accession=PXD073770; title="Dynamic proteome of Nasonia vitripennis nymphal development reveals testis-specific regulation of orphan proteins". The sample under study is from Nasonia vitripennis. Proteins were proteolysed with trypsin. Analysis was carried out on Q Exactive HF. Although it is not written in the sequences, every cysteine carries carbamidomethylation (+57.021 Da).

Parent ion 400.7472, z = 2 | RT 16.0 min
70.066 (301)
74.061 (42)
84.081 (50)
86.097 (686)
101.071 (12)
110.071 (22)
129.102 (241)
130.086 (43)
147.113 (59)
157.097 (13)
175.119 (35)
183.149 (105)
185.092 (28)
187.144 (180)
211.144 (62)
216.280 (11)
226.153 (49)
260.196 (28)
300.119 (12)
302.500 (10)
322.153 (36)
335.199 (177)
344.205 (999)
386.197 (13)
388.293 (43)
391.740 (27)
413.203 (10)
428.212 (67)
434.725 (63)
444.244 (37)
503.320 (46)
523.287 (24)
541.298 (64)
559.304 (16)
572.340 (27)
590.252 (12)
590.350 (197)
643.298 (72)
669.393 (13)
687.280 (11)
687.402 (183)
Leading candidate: LPSDKLK
Confidence: high, 99%
PTMs: none | Formula: C36H65N9O11 | Error: -0.6 ppm | Explained intensity: 86% | From protein: Apolipophorins (100120378, A0A7M7G5E8) | Protein positions: 1707-1713 | Species: Nasonia vitripennis | Residues the ladder does not order: none
Peaks accounted for:
70.066 (301) [immonium P]
74.061 (42) [unknown]
84.081 (50) [immonium K-NH3]
86.097 (686) [immonium L/I]
101.071 (12) [unknown]
110.071 (22) [unknown]
129.102 (241) [y1-H2O]
130.086 (43) [y1-NH3]
147.113 (59) [y1]
157.097 (13) [internal-PS-CO]
175.119 (35) [unknown]
183.149 (105) [a2]
185.092 (28) [internal-PS]
187.144 (180) [unknown]
211.144 (62) [b2]
216.280 (11) [unknown]
226.153 (49) [unknown]
260.196 (28) [y2]
300.119 (12) [internal-PSD]
302.500 (10) [unknown]
322.153 (36) [unknown]
335.199 (177) [y6-H2O++]
344.205 (999) [y6++]
386.197 (13) [unknown]
388.293 (43) [y3]
391.740 (27) [precursor-H2O++]
413.203 (10) [b4]
428.212 (67) [internal-PSDK]
434.725 (63) [unknown]
444.244 (37) [internal-SDKL]
503.320 (46) [y4]
523.287 (24) [b5-H2O]
541.298 (64) [b5]
559.304 (16) [unknown]
572.340 (27) [y5-H2O]
590.252 (12) [unknown]
590.350 (197) [y5]
643.298 (72) [unknown]
669.393 (13) [y6-H2O]
687.280 (11) [unknown]
687.402 (183) [y6]